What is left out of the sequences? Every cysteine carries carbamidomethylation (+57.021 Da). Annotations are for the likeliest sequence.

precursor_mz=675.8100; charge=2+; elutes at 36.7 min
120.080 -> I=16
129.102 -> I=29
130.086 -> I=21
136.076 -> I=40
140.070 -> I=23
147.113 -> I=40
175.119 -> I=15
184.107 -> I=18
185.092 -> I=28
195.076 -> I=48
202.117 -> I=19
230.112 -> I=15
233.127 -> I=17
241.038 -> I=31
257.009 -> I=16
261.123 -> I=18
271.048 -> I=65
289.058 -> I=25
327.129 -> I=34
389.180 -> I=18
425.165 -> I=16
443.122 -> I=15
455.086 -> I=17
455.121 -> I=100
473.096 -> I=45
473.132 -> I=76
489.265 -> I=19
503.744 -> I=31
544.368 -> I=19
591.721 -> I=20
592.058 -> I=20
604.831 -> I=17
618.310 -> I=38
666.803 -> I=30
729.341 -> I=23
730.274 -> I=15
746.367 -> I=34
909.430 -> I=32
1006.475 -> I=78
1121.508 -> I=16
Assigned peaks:
147.113  y1
489.265  y4
618.310  y5
746.367  y6
909.430  y7
1006.475  y8
503.744  y8(2+)
1121.508  y9
230.112  b2
129.102  y1-H2O
130.086  y1-NH3
729.341  y6-NH3
327.129  b3-H2O
425.165  b4-NH3
202.117  a2
666.803  precursor-H2O(2+)
233.127  internal-PY-CO
261.123  internal-PY
389.180  internal-PYQ
136.076  imm(Y)
Peptide candidates:
1. QTDPYQEDNLK - confident, 99%
Calculated monoisotopic mass: 1349.6099 Da
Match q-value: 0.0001
Order not shown by the fragments: Q1-T2, D8-L10

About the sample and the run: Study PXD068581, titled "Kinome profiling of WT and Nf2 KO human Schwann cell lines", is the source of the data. This one is from Homo sapiens. Recorded for this sample: strain: hTERT ipn02.3 2lambda Schwann cell line; material: cultured Schwann cells; genotype: NF2 knockout; clone: NF2 knockout clone 3; medium: DMEM with 10% fetal bovine serum; extract: multiplexed kinase inhibitor bead (MIB) enrichment. Proteolysis: trypsin. Precursors were fragmented using HCD; instrument: Q Exactive HF.